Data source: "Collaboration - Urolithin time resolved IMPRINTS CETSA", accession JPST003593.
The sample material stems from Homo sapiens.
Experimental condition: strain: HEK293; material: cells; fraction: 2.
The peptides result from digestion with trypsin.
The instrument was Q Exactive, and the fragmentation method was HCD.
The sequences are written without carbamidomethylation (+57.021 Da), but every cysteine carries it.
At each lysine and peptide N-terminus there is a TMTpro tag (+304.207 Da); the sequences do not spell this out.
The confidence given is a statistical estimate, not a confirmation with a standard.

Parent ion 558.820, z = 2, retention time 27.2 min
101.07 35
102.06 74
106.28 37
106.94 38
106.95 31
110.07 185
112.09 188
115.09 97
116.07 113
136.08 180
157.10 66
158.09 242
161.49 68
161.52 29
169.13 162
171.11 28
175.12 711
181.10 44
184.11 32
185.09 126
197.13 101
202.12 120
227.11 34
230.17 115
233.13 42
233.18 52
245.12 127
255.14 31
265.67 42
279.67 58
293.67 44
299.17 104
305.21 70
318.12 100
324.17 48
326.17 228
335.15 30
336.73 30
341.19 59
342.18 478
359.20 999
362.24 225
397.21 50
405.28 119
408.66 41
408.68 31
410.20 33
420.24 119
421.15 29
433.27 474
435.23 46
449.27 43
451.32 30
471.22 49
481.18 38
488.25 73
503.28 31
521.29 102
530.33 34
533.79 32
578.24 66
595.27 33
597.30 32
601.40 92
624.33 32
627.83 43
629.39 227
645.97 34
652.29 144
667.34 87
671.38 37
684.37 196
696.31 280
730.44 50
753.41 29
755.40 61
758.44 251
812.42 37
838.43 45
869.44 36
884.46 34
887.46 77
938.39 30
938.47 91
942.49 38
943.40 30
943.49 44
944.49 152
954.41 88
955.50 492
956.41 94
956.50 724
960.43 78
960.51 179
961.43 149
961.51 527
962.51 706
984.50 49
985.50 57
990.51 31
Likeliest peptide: GAPVEPSR [confident]
PTMs: only the fixed ones; Chemical formula: C42[13C]7H82N12[15N]2O15; Calculated monoisotopic mass: 1115.6260 Da; Share of listed intensity explained: 41%; Bonds covered: 6 of 7; Source protein: Eukaryotic peptide chain release factor GTP-binding subunit ERF3B (GSPT2, Q8IYD1); Residues: 107-114; Order not shown by the fragments: P6-S7
Peak annotations: 102.06 imm E, 112.09 imm R-17, 158.09 y1-17, 175.12 y1, 245.12 y2-17, 305.21 cleaved tag, 326.17 PVE internal, 341.19 y3-18, 342.18 y3-17, 359.20 y3, 362.24 b1, 397.21 APVE internal, 405.28 a2, 433.27 b2, 471.22 y4-17, 488.25 y4, 530.33 b3, 601.40 a4, 629.39 b4, 667.34 y6-17, 684.37 y6, 730.44 a5, 755.40 y7, 758.44 b5